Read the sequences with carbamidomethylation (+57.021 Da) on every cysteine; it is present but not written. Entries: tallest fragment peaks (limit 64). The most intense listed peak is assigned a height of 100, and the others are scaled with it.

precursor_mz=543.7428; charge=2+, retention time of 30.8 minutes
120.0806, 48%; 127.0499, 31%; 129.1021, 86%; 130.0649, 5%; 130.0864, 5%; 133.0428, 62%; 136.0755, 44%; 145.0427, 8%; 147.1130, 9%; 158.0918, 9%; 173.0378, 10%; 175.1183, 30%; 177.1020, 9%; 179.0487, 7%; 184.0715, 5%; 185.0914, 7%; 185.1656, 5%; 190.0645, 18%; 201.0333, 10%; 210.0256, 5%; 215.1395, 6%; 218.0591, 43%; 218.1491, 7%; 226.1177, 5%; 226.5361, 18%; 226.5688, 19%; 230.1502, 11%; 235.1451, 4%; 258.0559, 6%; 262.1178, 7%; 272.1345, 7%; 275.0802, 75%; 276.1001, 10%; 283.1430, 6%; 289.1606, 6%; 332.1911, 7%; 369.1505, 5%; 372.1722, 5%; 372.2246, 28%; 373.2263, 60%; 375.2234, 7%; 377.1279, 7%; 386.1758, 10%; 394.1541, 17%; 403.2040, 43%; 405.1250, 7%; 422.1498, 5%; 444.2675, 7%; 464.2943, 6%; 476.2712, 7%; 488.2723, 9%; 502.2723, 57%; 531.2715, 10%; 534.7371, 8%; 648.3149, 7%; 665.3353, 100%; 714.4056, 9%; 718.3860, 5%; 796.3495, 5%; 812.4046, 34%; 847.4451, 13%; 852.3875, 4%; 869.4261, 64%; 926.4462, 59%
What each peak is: y(5) at 665.3353, b(3) at 275.0802, y(7) at 869.4261, a(1) at 133.0428, y(8) at 926.4462, y(4) at 502.2723, imm. F at 120.0806, imm. Y at 136.0755, b(2) at 218.0591, y(3) at 403.2040, y(6) at 812.4046, y(1) at 175.1183, a(2) at 190.0645, a(4) at 394.1541, y(3)-17 at 386.1758, y(1)-17 at 158.0918, parent-18(2+) at 534.7371, y(5)-17 at 648.3149, y(2)-17 at 272.1345, int(GGF) at 262.1178, y(2) at 289.1606, b(4) at 422.1498
Possible peptides:
1) CGGFYVNNR	99%
Modifications: only the fixed ones
Formula: C46H67N15O14S
Matched intensity: 60%
Bonds covered: 8 of 8
Taxon: Fervidobacterium changbaicum
Precursor neutral mass: 1085.471 Da

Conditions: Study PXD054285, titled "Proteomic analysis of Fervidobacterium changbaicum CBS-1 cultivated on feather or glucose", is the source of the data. Organism of origin: Fervidobacterium changbaicum. Experimental condition: strain: CBS-1; genome: CP026721. Enzymatic digestion was performed using trypsin. Analysis was carried out on Orbitrap Exploris 480.